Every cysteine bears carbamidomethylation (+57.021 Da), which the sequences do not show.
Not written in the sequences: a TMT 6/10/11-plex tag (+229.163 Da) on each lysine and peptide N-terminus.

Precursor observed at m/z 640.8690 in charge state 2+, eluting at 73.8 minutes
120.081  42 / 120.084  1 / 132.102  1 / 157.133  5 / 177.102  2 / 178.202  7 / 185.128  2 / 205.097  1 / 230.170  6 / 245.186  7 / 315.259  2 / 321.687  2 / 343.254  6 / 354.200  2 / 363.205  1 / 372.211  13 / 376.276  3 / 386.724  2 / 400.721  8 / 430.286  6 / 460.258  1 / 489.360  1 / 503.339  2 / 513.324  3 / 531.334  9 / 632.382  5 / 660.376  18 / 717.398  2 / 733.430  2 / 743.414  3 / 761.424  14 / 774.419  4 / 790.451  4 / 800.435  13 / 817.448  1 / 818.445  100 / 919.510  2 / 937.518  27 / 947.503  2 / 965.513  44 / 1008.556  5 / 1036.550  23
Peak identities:
mz,ion
132.102,y1
245.186,y2
343.254,b1
430.286,b2
531.334,b3
660.376,b4
761.424,b5
818.445,b6
965.513,b7
1036.550,b8
513.324,b3-H2O
743.414,b5-H2O
800.435,b6-H2O
947.503,b7-H2O
315.259,a1
503.339,a3
632.382,a4
733.430,a5
790.451,a6
937.518,a7
1008.556,a8
157.133,AL-CO internal
177.102,GF-CO internal
185.128,AL internal
205.097,GF internal
120.081,F immonium
230.170,tag ion
Hits:
* LSTETGFALL, 99%
Formula: C56[13C]4H98N11[15N]O18
Theoretical neutral mass: 1279.7227 Da
Precursor mass error: +0.6 ppm
Explained intensity: 88%
Bonds covered: 9 of 9
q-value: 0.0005
Species: Mus musculus
Precursor neutral mass: 1279.723 Da
Termini: one end was not made by the enzyme
Stretches of unproven order: none

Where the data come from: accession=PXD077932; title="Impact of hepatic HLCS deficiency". Organism: Mus musculus. Experimental condition: run type: fraction series; material: liver; genotype: Hlcs floxed; time: 24 h fasted; tmt mix: eGFP-injected control and iCre-injected Hlcs liver knockout; fraction: 6. Peptides were produced with trypsin as the protease. Mass spectrometer Orbitrap Fusion Lumos, fragmentation HCD.